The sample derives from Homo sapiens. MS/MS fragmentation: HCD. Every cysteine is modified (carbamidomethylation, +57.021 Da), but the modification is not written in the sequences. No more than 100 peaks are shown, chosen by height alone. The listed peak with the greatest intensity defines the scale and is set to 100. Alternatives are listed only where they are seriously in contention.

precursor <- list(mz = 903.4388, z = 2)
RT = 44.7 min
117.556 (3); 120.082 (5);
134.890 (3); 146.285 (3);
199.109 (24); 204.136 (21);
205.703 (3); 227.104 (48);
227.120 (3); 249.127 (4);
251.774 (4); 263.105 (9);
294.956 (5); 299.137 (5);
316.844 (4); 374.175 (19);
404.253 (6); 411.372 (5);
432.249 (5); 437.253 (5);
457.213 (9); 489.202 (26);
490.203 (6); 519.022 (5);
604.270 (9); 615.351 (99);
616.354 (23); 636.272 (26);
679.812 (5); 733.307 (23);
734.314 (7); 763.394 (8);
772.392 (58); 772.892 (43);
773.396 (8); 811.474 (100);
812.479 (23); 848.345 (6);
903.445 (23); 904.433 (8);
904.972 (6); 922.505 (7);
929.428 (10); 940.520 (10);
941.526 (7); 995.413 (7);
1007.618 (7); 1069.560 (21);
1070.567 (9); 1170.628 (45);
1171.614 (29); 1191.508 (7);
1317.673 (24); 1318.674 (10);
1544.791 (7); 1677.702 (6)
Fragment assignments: 204.136 y_2, 404.253 y_4, 615.351 y_6, 811.474 y_8, 940.520 y_9, 1069.560 y_10, 1317.673 y_12, 772.392 y_14(2+), 263.105 b_2, 489.202 b_4, 636.272 b_5, 995.413 b_8, 922.505 y_9-H2O, 848.345 b_7-H2O, 903.445 prec(2+), 199.109 PE-CO internal, 227.104 PE internal, 249.127 FT internal, 299.137 PNS internal, 374.175 PEF internal, 604.270 PEFTE internal, 733.307 PEFTEE internal, 120.082 Imm-F, 490.203 b_4+i, 616.354 y_6+i, 734.314 PEFTEE internal+i, 772.892 y_14(2+)+i, 773.396 y_14(2+)+2i, 812.479 y_8+i, 941.526 y_9+i, 1070.567 y_10+i, 1318.674 y_12+i
Best match: FDPEFTEEPVPNSIGK
Est. probability: 99%
Modified residues: none
Source protein: Serine/threonine-protein kinase Sgk1 (SGK1, O00141)
Location: 385-400
Measured neutral mass: 1804.863 Da